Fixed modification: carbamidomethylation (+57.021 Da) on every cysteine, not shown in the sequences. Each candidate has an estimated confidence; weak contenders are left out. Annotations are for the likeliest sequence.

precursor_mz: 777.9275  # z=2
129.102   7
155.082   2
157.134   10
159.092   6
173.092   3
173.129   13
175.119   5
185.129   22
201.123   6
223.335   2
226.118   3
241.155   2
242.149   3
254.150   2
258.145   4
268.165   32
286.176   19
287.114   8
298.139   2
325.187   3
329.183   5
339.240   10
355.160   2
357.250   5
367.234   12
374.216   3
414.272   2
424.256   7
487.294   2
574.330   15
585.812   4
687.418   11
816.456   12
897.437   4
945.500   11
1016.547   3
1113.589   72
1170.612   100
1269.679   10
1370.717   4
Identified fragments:
- 175.119: y1
- 374.216: y3
- 487.294: y4
- 574.330: y5
- 687.418: y6
- 816.456: y7
- 945.500: y8
- 1113.589: y10
- 1170.612: y11
- 585.812: y11²⁺
- 1269.679: y12
- 1370.717: y13
- 185.129: b2
- 286.176: b3
- 268.165: b3-H2O
- 367.234: b4-H2O
- 424.256: b5-H2O
- 157.134: a2
- 155.082: int. GP
- 173.092: int. AT
- 173.129: int. TV-CO
- 201.123: int. TV
- 226.118: int. GPA
- 254.150: int. VGP
- 258.145: int. TVG
- 298.139: int. PAE
- 325.187: int. VGPA
- 329.183: int. ATVG
- 355.160: int. GPAE
Ranking:
1) IATVGPAEELSLAQR [99%]
Error: -0.6 ppm | Explained intensity: 88% | Cleavages seen: 11 of 14 | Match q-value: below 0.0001 | From protein: Urease subunit alpha (ureC1, A0A060HK93) | Protein's organism: Nitrososphaera viennensis | Measured neutral mass: 1553.840 Da | Order taken from the database: I1-A2, P6-A7, A13-Q14

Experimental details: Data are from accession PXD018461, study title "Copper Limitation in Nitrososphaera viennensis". The sample was obtained from Nitrososphaera viennensis EN76. Sample conditions: strain: EN76; material: cells; treatment: copper limitation (TETA chelator); time: 13 days; extract: TRIzol protein extract. Protein cleavage by trypsin. Acquisition instrument: Q Exactive Plus. Fragment peaks have been charge-reduced to 1+ wherever their charge could be determined.